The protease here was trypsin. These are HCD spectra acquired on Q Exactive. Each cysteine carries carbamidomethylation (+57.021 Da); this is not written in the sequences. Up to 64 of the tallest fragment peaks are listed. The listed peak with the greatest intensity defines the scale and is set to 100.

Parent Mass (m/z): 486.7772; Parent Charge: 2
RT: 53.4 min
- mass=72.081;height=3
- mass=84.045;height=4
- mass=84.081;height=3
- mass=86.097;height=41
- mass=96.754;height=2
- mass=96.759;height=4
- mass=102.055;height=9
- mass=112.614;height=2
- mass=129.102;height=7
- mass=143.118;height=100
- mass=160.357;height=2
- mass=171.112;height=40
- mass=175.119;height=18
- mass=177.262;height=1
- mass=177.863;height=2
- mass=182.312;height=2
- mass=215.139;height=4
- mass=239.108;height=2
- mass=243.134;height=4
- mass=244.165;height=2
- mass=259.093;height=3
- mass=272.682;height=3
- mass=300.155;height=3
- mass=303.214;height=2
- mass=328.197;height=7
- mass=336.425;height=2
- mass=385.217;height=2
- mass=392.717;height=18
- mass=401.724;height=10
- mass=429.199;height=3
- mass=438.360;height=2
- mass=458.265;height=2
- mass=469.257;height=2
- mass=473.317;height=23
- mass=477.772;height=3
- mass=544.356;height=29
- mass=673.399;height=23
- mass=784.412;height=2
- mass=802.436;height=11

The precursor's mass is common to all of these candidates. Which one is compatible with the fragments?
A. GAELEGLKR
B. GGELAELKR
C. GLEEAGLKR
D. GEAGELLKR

Answer: C

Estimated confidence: 99%
What each peak is:
84.045 immonium E-18
84.081 immonium K-17
86.097 immonium L/I
102.055 immonium E
143.118 a2
171.112 b2
175.119 y1
215.139 internal LE-28
243.134 internal LE
259.093 internal EE
272.682 y5^2
300.155 b3
303.214 y2
328.197 y6-18^2
392.717 y7-18^2
401.724 y7^2
429.199 b4
458.265 y8^2
473.317 y4
477.772 precursor-18^2
544.356 y5
673.399 y6
802.436 y7